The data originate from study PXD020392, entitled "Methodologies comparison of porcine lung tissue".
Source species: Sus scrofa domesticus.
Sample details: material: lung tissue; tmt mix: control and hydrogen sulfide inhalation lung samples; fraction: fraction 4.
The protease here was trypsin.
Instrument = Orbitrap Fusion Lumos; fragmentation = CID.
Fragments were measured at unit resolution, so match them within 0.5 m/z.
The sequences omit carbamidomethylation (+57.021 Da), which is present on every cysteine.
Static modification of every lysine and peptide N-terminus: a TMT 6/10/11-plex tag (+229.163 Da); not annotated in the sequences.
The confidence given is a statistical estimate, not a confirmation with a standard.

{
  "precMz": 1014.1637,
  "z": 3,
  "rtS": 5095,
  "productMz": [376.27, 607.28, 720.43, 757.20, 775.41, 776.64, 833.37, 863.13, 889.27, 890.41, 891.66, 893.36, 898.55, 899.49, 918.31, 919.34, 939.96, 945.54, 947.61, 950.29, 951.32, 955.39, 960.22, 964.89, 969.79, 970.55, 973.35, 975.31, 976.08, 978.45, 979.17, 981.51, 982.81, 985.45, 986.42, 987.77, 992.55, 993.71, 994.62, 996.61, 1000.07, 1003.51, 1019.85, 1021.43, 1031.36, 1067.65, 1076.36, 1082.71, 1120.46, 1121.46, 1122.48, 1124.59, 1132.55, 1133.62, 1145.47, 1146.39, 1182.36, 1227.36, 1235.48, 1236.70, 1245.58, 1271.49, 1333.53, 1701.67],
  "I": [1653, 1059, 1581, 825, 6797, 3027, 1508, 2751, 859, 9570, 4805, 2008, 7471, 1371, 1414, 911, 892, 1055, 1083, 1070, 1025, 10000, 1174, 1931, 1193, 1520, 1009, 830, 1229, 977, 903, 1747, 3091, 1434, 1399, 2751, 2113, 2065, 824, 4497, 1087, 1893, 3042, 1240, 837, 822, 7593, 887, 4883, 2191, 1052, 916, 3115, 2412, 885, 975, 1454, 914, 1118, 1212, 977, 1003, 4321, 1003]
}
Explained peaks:
b15++ 955.39
y6 890.41
b17++ 1076.36
b14++ 898.55
y5 775.41
b8 1120.46
b22++ 1333.53
y8 1132.55
b16++ 1019.85
b13++ 863.13
b8 13C 1121.46
b5 893.36
y7 1003.51
y1 376.27
y7-H2O 985.45
b7 1021.43
b9 1235.48
b6 950.29
y9 1245.58
b18-H2O++ 1124.59
Putative peptide: M(+15.99)SDWQGAVDSCLEALEIDPSNTK
How sure: high
Lower-ranked matches: none
Modified residues: oxidation on M1; Elemental formula: C123[13C]8H208N30[15N]2O46S2; Calculated monoisotopic mass: 3039.4571 Da; Cleavages seen: 12 of 22; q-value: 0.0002; Protein: Peptidyl-prolyl cis-trans isomerase D (PPID, A0A4X1TWD6); Location: 286-308; Taxon: Sus scrofa; Residues whose order the peaks leave open: M1-Q5, S10-E13, P19-T22